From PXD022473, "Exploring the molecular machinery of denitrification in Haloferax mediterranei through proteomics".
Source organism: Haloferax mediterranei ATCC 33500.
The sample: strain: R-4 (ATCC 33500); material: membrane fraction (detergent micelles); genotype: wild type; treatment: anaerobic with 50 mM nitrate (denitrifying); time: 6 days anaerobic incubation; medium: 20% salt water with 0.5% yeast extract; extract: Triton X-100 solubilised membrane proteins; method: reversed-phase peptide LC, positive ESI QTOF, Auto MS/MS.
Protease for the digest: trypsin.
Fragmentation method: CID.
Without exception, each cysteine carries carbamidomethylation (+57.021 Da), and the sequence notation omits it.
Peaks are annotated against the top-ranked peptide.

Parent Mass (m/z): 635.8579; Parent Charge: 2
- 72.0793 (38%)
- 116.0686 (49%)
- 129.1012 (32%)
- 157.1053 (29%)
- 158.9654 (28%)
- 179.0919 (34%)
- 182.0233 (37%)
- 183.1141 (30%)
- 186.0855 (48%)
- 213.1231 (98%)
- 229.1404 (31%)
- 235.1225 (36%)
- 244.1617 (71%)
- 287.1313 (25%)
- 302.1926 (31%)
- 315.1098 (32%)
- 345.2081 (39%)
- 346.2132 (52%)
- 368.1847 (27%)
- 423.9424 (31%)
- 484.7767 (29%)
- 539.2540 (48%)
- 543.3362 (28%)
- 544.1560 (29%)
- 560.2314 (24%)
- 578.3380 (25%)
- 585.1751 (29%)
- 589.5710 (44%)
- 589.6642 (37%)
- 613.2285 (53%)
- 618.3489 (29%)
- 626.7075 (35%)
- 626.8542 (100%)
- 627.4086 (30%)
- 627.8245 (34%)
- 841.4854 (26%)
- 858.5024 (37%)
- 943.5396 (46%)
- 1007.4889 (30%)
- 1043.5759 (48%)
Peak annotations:
y2	244.16
y3	345.21
y8	858.50
y10	1043.58
y1-H2O	129.10
y8-NH3	841.49
y9-H2O²⁺	484.78
b6-H2O	539.25
prec-H2O²⁺	626.85
imm. V	72.08
Possible sequences:
1. QVGQSGK[Carbamyl]VVTPK - 40%
Neutral mass: 1269.701 Da